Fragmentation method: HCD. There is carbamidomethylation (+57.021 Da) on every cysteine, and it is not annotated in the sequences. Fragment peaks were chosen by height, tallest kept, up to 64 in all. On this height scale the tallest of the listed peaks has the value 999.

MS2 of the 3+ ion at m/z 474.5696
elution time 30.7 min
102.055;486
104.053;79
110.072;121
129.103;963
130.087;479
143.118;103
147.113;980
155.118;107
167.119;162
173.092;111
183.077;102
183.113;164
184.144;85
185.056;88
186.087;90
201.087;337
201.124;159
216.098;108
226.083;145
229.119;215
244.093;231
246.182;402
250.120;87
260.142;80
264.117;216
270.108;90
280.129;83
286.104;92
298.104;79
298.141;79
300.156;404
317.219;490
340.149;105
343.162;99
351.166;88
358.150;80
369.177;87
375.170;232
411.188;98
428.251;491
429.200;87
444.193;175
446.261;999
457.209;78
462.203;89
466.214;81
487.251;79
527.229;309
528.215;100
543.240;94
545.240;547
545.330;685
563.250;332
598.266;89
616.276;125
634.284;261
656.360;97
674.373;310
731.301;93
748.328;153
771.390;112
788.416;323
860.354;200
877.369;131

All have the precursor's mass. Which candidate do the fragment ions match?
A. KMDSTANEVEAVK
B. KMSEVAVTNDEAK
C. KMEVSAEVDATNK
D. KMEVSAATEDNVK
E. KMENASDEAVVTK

Option A. Ion types: b and y; matched: 14 for A, 2 for B, 2 for C, 3 for D and 2 for E.

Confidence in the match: 99%
Identified fragments: 102.055 -> imm. E | 104.053 -> imm. M | 129.103 -> y1-H2O | 130.087 -> y1-NH3 | 147.113 -> y1 | 173.092 -> int. TA | 183.077 -> int. EA-H2O | 186.087 -> int. AN | 201.087 -> int. EA | 201.124 -> int. EV-CO | 216.098 -> int. NE-CO | 226.083 -> int. NE-H2O | 229.119 -> int. EV | 244.093 -> int. NE | 246.182 -> y2 | 260.142 -> b2 | 300.156 -> int. VEA | 317.219 -> y3 | 343.162 -> int. NEV | 375.170 -> b3 | 428.251 -> y4-H2O | 429.200 -> int. EVEA | 444.193 -> b4-H2O | 446.261 -> y4 | 462.203 -> b4 | 545.240 -> b5-H2O | 545.330 -> y5 | 563.250 -> b5 | 616.276 -> b6-H2O | 634.284 -> b6 | 656.360 -> y6-H2O | 674.373 -> y6 | 731.301 -> b7-NH3 | 748.328 -> b7 | 771.390 -> y7-NH3 | 788.416 -> y7 | 860.354 -> b8-NH3 | 877.369 -> b8